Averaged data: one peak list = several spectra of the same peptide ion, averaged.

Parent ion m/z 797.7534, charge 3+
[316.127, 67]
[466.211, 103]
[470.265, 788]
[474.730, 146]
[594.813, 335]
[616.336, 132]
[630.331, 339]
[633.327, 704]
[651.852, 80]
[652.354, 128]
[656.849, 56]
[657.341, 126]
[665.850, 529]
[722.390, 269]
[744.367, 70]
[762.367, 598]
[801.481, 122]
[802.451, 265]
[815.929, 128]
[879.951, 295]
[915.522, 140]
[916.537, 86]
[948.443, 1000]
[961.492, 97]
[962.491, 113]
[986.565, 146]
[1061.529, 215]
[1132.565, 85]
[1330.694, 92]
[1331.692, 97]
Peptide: NLPHGLGLLASDAAIWEYPPTR
Certainty: 0.90
Not ruled out: none found
Elemental formula: C110H167N29O31 | Backbone bonds with an ion: 10 of 21 | Order not fixed by the main ion series: N1-L8, S11-D12, P19-R22
Ion assignments: 948.44: y7, 470.27: y4, 633.33: y5, 762.37: y6, 665.85: b14²⁺, 630.33: b13²⁺, 594.81: b12²⁺, 879.95: b17²⁺, 722.39: b15²⁺, 802.45: b8, 1061.53: y8, 986.57: b10, 474.73: y7²⁺, 915.52: b9, 657.34: b14-NH3²⁺, 466.21: y7-NH3²⁺, 1331.69: b14 iso1, 1330.69: b14, 916.54: b9 iso1, 1132.57: y9, 316.13: internal WE, 656.85: b14-H2O²⁺

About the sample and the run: The sample originates from Zea mays. Fragmented using CID.